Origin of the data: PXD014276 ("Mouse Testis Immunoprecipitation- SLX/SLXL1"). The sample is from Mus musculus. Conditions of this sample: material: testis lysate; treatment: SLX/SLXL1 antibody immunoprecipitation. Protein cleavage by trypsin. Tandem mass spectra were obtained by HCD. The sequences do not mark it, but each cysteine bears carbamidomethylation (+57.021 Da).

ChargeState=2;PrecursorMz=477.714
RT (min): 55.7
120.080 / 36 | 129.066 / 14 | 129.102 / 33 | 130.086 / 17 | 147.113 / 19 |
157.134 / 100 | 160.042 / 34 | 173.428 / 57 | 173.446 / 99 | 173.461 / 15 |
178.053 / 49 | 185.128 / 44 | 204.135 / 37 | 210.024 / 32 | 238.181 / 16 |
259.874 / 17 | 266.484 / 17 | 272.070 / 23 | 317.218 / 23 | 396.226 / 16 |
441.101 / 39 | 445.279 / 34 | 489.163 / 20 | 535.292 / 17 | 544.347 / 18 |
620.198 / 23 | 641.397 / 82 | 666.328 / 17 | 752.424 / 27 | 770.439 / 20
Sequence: QCMSMLGK, probability 99%
Modifications: only the fixed ones
Formula: C37H67N11O12S3
Calculated mass: 953.4133 Da
Intensity explained: 23%
Cleavages seen: 5 of 7
Protein: Disintegrin and metalloproteinase domain-containing protein 5 (Adam5, Q3TTE0)
Location: 498-505
Organism: Mus musculus
Order not fixed by the main ion series: Q1-C2, S4-M5
Annotation: y1-H2O 129.102 | y1-NH3 130.086 | y1 147.113 | y2 204.135 | b2-NH3 272.070 | y3 317.218 | b4-H2O 489.163 | y5 535.292 | b5-H2O 620.198 | y6 666.328